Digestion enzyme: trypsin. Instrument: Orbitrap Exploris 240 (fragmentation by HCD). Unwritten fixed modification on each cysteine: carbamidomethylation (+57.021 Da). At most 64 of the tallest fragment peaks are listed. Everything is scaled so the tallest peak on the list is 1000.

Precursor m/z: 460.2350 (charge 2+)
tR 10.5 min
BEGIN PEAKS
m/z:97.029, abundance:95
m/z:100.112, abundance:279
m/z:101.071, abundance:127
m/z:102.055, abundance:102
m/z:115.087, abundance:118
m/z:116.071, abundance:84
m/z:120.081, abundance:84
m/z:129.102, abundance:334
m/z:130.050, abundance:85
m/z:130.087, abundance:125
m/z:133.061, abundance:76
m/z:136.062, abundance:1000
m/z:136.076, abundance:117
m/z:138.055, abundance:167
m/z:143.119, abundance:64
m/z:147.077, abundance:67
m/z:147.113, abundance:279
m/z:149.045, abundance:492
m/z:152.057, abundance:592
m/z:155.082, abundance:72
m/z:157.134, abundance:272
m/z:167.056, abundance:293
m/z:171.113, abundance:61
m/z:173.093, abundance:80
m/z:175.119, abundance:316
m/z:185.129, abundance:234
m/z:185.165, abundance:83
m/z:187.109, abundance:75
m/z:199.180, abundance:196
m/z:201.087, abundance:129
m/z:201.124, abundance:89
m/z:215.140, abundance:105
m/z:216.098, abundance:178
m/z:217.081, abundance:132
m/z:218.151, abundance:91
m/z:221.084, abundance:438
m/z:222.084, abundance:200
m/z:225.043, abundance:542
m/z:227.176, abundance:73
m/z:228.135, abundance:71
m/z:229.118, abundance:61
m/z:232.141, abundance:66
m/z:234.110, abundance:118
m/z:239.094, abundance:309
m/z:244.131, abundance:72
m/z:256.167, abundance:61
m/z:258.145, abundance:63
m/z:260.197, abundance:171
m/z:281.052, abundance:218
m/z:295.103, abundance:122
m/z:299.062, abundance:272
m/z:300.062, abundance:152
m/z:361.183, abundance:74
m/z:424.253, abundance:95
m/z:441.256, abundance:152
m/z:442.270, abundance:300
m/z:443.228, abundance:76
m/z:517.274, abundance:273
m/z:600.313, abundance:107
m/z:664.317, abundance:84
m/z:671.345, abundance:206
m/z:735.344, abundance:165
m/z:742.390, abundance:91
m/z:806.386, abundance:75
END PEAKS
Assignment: LAAM[+15.9949]GVGER
Conf.: strong
Modified residues: oxidation on M4
Matched intensity: 19%
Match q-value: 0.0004
Residues the ladder does not order: G5-V6, G7-E8
What each peak is: 102.055 (imm E), 157.134 (a2+), 175.119 (y1+), 185.129 (b2+), 256.167 (b3+), 361.183 (y3+), 443.228 (y4-NH3+), 517.274 (y5+), 600.313 (y6-CH4SO+), 664.317 (y6+), 671.345 (y7-CH4SO+), 735.344 (y7+), 742.390 (y8-CH4SO+), 806.386 (y8+)